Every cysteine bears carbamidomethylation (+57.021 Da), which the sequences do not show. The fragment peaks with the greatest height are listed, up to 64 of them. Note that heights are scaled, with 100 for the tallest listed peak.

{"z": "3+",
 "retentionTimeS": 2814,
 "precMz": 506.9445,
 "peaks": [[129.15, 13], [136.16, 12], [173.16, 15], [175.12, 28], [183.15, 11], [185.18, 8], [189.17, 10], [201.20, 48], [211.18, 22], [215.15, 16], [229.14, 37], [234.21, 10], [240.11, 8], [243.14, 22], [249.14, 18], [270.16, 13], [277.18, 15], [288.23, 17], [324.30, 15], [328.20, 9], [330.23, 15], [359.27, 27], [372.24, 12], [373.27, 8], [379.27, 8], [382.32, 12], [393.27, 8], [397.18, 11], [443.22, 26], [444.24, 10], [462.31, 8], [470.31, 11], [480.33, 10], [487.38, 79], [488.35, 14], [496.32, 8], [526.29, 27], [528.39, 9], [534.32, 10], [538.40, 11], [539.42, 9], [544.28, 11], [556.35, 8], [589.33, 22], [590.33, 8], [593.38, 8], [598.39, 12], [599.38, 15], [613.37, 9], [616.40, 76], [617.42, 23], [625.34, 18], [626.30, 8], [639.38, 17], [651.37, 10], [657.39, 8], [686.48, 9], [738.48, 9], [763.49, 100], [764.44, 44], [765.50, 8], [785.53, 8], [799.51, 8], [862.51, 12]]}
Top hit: LEEAITVFEQALR
Posterior probability: 0.99
Modified residues: none
Monoisotopic mass: 1517.8090 Da
Bond coverage: 11 of 12
Protein's organism: Nitrosopumilus maritimus
Measured neutral mass: 1517.812 Da
Explained peaks:
m/z 175.12: y1
m/z 288.23: y2
m/z 359.27: y3
m/z 487.38: y4
m/z 616.40: y5
m/z 763.49: y6
m/z 382.32: y6^2+
m/z 862.51: y7
m/z 243.14: b2
m/z 372.24: b3
m/z 443.22: b4
m/z 556.35: b5
m/z 657.39: b6
m/z 470.31: y4-NH3
m/z 598.39: y5-H2O
m/z 599.38: y5-NH3
m/z 215.15: a2
m/z 444.24: b4 isotope
m/z 488.35: y4 isotope
m/z 617.42: y5 isotope
m/z 764.44: y6 isotope

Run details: Sample origin: Nitrosopumilus maritimus SCM1. Protease used: trypsin. For these measurements the instrument was Orbitrap Fusion. Low-resolution MS/MS; allow 0.5 m/z on fragment masses.